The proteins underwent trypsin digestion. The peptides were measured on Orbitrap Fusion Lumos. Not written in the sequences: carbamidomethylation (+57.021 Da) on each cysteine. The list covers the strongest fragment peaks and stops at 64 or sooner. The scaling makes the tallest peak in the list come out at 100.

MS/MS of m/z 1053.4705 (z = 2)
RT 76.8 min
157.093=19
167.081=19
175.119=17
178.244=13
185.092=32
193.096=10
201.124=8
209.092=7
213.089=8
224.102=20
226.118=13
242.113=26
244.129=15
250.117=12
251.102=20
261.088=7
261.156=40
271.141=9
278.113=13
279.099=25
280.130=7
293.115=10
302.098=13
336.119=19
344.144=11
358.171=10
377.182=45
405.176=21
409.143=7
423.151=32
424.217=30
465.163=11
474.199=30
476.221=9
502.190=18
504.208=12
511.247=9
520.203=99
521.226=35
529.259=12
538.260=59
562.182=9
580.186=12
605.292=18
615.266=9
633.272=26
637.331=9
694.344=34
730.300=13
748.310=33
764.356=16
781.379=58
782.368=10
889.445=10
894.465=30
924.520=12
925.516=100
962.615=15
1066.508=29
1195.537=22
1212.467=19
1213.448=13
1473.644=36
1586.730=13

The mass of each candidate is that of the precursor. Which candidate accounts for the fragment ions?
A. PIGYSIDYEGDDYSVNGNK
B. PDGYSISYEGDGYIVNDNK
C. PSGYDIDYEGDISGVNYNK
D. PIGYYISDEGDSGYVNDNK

Option C, PSGYDIDYEGDISGVNYNK. Looking at matched b and y ions, we get 2 for A, 5 for B, 17 for C and 1 for D.

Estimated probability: 99%
Fragment ions:
m/z 167.081: b2-18
m/z 185.092: b2
m/z 201.124: int IS
m/z 224.102: b3-18
m/z 242.113: b3
m/z 244.129: y2-17
m/z 250.117: int NY-28
m/z 251.102: int YD-28
m/z 261.156: y2
m/z 271.141: int GVN
m/z 278.113: int NY
m/z 279.099: int YD
m/z 302.098: int EGD
m/z 336.119: int GYD
m/z 344.144: int DID
m/z 358.171: int SGVN
m/z 377.182: a4
m/z 405.176: b4
m/z 423.151: int SGYD
m/z 424.217: y3
m/z 465.163: int DYEG
m/z 502.190: b5-18
m/z 520.203: b5
m/z 521.226: y4-17
m/z 538.260: y4
m/z 615.266: b6-18
m/z 637.331: y5
m/z 694.344: y6
m/z 730.300: b7-18
m/z 748.310: b7
m/z 764.356: y7-17
m/z 781.379: y7
m/z 894.465: y8
m/z 1066.508: y10
m/z 1195.537: y11
m/z 1212.467: b11
m/z 1473.644: y13
m/z 1586.730: y14